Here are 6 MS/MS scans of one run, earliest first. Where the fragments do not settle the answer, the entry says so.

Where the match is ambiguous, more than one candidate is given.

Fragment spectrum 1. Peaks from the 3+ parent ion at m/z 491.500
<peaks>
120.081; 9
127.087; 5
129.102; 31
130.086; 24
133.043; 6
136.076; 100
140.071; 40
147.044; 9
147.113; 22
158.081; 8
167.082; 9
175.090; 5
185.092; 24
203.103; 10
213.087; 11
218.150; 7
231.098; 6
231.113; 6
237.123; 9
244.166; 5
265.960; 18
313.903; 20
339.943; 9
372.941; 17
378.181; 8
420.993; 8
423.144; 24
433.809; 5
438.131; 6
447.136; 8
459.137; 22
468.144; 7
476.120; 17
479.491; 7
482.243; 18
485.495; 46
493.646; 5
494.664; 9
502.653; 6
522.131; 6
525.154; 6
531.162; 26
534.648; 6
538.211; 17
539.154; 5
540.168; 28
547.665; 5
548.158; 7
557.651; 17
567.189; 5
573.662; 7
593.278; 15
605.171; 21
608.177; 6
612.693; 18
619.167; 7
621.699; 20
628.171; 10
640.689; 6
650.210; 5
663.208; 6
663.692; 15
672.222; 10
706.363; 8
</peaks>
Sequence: ETYGEMADC(cam)C(cam)AK and a calcium ion in place of two protons (+37.947 Da), position not fixed by the fragments
Confidence: 90%
Alternative assignments: n/a
Ion assignments: 129.102 (y1-H2O); 130.086 (y1-NH3); 133.043 (immonium C(cam)); 136.076 (immonium Y); 147.113 (y1); 203.103 (a2); 213.087 (b2-H2O); 218.150 (y2); 231.098 (b2); 378.181 (y3); 485.495 (precursor-H2O(3+)); 502.653 (y8-H2O(2+)); 531.162 (y9-H2O(2+)); 538.211 (y4); 540.168 (y9(2+)); 612.693 (y10-H2O(2+)); 621.699 (y10(2+)); 672.222 (y11(2+))

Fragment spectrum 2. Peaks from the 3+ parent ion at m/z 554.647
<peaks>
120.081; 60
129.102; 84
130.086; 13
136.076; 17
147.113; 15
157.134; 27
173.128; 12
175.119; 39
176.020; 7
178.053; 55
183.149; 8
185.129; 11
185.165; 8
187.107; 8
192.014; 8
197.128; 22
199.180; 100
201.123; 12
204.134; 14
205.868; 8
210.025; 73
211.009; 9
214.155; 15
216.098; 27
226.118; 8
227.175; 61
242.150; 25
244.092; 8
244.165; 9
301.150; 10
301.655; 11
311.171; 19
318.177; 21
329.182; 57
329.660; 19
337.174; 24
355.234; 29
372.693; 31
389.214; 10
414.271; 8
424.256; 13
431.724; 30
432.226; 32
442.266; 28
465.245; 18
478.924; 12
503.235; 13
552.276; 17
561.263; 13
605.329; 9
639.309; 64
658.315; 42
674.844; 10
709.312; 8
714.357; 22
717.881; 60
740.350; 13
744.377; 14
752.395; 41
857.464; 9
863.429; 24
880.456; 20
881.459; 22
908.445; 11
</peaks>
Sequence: IVHILSNAVGEIHMK with an M+1 precursor
Confidence: 45%
Alternative assignments: WKKVQWC(cam)SLSVIK, probability 10%
Another sequence also explains some of the peaks.
Ion assignments (top candidate): 129.102 (y1-H2O); 130.086 (y1-NH3); 147.113 (y1); 185.165 (a2); 714.357 (y6)

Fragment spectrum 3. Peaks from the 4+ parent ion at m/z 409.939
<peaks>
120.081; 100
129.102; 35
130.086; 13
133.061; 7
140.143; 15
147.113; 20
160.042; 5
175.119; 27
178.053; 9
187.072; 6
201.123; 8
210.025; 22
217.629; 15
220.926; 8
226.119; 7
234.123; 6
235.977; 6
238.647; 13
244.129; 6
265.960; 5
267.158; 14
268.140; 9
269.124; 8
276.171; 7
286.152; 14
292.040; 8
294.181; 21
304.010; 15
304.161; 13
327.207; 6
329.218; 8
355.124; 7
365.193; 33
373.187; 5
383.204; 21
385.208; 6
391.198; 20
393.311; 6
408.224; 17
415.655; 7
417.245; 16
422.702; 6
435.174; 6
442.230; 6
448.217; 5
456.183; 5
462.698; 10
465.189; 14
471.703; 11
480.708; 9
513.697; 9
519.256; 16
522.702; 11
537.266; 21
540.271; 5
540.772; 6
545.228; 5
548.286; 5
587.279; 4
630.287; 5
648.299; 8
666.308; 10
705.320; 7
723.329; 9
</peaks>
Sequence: ERPPLDVDEMLER and a calcium ion in place of two protons (+37.947 Da), position not fixed by the fragments
Confidence: 90%
Alternative assignments: n/a
Ion assignments: 175.119 (y1); 268.140 (b2-H2O); 269.124 (b2-NH3); 286.152 (b2); 304.161 (y2); 365.193 (b3-H2O); 383.204 (b3); 415.655 (y6(2+)); 417.245 (y3); 456.183 (y7-H2O(2+)); 465.189 (y7(2+)); 513.697 (y8-H2O(2+)); 522.702 (y8(2+)); 545.228 (b9(2+)); 548.286 (y4)

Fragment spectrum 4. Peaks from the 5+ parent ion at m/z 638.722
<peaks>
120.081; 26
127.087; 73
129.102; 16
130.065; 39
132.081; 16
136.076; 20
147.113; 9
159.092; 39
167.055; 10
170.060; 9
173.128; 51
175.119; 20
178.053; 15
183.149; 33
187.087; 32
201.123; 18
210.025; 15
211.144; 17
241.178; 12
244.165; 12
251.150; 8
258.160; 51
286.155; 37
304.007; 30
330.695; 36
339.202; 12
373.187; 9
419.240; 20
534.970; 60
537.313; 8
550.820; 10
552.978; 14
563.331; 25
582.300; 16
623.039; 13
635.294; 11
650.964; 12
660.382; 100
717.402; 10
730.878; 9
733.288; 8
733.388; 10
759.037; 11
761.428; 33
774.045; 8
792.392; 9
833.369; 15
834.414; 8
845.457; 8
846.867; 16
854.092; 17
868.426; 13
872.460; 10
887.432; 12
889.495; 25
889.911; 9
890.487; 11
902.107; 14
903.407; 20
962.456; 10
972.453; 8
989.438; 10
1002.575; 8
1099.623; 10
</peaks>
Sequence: VWSLTGQVAEDRFPESHLPIQTPGAFLR with a calcium ion in place of two protons (+37.947 Da); the site is not settled
Confidence: 40%
Alternative assignments: n/a
Ion assignments: 120.081 (immonium F); 159.092 (immonium W); 175.119 (y1); 258.160 (a2); 286.155 (b2); 330.695 (y6(2+)); 339.202 (internal-PIQ); 373.187 (b3); 563.331 (y5); 660.382 (y6); 761.428 (y7); 868.426 (y23(3+)); 872.460 (y8-NH3); 889.495 (y8); 902.107 (y24(3+)); 989.438 (b17(2+)); 1002.575 (y9); 1099.623 (y10)

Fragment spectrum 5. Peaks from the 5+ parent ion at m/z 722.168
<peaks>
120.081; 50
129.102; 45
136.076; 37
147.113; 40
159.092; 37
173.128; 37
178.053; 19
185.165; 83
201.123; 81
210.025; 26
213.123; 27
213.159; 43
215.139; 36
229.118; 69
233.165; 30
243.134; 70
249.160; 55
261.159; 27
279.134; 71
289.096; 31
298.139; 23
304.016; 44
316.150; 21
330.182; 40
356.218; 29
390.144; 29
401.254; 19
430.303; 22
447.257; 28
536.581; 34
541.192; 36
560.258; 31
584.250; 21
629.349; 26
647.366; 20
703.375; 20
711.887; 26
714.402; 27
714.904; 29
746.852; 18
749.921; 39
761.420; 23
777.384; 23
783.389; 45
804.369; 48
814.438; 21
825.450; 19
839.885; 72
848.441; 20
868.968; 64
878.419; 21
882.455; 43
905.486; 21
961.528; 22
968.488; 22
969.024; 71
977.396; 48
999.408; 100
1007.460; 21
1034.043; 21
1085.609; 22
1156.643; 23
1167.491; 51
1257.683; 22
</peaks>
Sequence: C(cam)QTPTDLHAHFLADALTSEAGLTANQYHLGLLK
Confidence: 90%
Alternative assignments: n/a
Ion assignments: 120.081 (immonium F); 129.102 (y1-H2O); 136.076 (immonium Y); 147.113 (y1); 289.096 (b2); 390.144 (b3); 430.303 (y4); 536.581 (b14(3+)); 560.258 (b15(3+)); 629.349 (y11(2+)); 714.402 (y13(2+)); 714.904 (y13(2+) M+1); 746.852 (b13(2+)); 749.921 (y14(2+)); 804.369 (b14(2+)); 814.438 (y15(2+)); 839.885 (b15(2+)); 1085.609 (y9); 1156.643 (y10); 1257.683 (y11)

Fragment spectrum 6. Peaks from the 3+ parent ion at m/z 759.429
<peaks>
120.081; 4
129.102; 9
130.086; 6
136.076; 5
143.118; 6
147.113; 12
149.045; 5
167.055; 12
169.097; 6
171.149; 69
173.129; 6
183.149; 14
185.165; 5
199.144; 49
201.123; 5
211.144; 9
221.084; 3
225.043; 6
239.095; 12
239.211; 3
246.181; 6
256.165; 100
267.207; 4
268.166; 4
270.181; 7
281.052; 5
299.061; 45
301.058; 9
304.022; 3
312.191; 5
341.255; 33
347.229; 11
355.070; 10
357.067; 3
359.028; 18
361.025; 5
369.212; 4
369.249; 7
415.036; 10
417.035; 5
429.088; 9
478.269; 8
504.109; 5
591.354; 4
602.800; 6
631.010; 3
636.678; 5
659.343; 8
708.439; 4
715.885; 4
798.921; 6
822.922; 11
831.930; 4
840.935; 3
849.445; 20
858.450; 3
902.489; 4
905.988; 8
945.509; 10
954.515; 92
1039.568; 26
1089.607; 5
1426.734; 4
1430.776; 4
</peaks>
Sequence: unknown

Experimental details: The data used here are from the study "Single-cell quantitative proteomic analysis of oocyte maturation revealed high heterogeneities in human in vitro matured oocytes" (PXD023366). Origin (species): Homo sapiens. Single oocytes lysed in RapiGest, reduced with DTT, alkylated with iodoacetamide, digested with trypsin, desalted on StageTips; label-free LC-MS/MS on a Q Exactive HF. The sample: material: oocyte (single cell); time: metaphase II; treatment: in vivo maturation. The peptides come from proteins digested with trypsin. Fragmentation by HCD; spectra measured on Q Exactive HF.